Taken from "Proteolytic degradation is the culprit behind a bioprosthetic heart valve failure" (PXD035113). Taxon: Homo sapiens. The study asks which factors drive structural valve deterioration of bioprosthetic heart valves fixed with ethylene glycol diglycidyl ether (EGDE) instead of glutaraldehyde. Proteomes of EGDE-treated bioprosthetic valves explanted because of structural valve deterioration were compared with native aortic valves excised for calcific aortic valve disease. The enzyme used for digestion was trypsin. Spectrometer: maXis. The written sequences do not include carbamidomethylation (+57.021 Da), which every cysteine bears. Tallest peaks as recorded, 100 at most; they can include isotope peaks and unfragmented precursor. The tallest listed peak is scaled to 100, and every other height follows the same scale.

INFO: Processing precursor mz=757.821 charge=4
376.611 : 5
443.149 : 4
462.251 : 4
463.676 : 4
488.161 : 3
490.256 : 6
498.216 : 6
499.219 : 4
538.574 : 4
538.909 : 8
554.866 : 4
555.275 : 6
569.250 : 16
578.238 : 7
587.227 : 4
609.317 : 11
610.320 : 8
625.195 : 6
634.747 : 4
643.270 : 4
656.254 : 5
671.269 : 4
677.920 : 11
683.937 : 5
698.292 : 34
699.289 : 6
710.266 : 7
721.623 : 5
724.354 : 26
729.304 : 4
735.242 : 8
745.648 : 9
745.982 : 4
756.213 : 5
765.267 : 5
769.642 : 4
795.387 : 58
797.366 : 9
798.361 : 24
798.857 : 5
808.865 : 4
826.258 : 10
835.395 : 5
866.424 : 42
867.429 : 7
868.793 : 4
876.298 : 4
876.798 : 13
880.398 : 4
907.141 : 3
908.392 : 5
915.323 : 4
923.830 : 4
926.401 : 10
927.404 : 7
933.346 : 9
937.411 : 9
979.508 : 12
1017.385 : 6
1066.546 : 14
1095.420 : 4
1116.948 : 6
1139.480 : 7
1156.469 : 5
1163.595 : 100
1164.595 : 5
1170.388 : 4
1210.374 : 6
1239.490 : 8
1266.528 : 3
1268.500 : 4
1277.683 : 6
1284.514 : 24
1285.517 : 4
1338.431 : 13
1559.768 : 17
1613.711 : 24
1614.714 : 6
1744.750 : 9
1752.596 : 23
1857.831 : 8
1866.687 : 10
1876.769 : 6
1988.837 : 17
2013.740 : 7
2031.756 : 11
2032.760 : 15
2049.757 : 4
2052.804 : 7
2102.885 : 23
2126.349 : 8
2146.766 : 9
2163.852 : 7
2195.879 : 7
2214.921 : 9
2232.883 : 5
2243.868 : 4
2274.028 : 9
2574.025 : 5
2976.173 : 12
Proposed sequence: YYWEVHM(+15.99)GDSWNWAFGVCNNYWK [60%]
Precursor neutral mass: 3027.255 Da
Marked peaks: 724.354 y5; 1284.514 b10; 1988.837 b15; 1744.750 y13; 1285.517 b10+i; 1266.528 b10-H2O